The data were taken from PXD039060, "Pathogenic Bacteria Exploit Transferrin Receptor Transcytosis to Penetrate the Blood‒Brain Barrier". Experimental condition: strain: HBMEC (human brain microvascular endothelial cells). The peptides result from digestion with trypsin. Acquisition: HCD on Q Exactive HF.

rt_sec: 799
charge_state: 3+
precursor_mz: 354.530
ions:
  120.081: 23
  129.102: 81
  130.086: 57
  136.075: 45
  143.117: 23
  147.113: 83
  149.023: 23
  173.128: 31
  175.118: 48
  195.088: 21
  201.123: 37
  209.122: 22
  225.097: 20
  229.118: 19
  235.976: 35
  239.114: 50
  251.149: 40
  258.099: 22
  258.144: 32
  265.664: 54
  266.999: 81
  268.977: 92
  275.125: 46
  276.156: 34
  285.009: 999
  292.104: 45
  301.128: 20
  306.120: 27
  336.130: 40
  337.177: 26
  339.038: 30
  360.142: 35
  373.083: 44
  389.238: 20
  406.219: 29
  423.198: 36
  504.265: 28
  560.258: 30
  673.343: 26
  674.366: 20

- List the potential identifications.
  * LHHGIDLEK: 99%

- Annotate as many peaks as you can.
  129.10 is y1-H2O; 130.09 is y1-NH3; 147.11 is y1; 251.15 is b2; 258.14 is y2-H2O; 276.16 is y2; 337.18 is b6++; 389.24 is y3; 406.22 is y7++; 504.27 is y4; 673.34 is b6; 674.37 is y6

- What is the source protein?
  Aspartate--tRNA ligase, cytoplasmic (DARS1, P14868), residues 443 to 451.